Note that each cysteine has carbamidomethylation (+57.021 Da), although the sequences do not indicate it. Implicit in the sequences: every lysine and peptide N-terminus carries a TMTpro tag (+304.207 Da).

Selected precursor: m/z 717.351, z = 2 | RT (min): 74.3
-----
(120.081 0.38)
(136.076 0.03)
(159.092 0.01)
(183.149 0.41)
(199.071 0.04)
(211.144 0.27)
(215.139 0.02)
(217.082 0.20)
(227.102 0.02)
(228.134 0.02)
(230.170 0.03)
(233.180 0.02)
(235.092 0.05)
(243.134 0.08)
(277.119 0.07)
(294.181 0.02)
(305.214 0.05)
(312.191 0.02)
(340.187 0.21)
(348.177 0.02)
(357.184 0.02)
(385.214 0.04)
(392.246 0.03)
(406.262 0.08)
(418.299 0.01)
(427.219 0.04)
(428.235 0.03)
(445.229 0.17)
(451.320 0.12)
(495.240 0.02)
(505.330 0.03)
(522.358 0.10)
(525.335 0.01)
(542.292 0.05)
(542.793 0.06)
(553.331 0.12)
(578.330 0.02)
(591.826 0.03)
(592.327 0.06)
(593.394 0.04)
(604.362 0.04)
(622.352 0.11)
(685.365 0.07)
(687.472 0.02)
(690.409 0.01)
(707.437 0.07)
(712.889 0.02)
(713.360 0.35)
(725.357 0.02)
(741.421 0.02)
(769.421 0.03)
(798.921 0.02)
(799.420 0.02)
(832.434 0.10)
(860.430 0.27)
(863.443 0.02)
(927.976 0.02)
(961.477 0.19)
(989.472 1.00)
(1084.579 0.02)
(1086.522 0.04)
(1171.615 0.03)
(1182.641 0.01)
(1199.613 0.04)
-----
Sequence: TFCFEPLES (0.99)
Modifications: only the fixed ones
Elemental formula: C59[13C]7H97N11[15N]2O20S
Calculated monoisotopic mass: 1432.6869 Da
Intensity explained: 77%
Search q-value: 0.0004
Protein match: Ubiquitin-like modifier-activating enzyme 6 (Uba6, Q8C7R4)
Residues: 296-304
Measured neutral mass: 1432.687 Da
Cleavage: one end was not made by the enzyme
Explained peaks: Imm-F at 120.081; int(PL-CO) at 183.149; int(PL) at 211.144; int(LE-CO) at 215.139; y2-H2O at 217.082; int(EP) at 227.102; y2 at 235.092; int(LE) at 243.134; int(FE) at 277.119; whole tag at 305.214; int(EPL) at 340.187; y3 at 348.177; b1 at 406.262; y4-H2O at 427.219; y4 at 445.229; a2 at 525.335; b2 at 553.331; a3 at 685.365; b3 at 713.360; a4 at 832.434; b4 at 860.430; a5 at 961.477; b5 at 989.472; b6 at 1086.522; a7 at 1171.615; b7 at 1199.613

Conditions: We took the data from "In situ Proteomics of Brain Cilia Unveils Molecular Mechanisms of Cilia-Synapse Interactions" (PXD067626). Source species: Mus musculus. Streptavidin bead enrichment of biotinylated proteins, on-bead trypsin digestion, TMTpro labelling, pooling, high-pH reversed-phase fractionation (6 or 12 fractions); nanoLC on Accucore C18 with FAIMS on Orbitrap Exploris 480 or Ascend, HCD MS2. Sample details: extract: streptavidin-enriched biotinylated proteins; fraction: fraction 5. The digesting enzyme was trypsin. Fragmentation mode: HCD.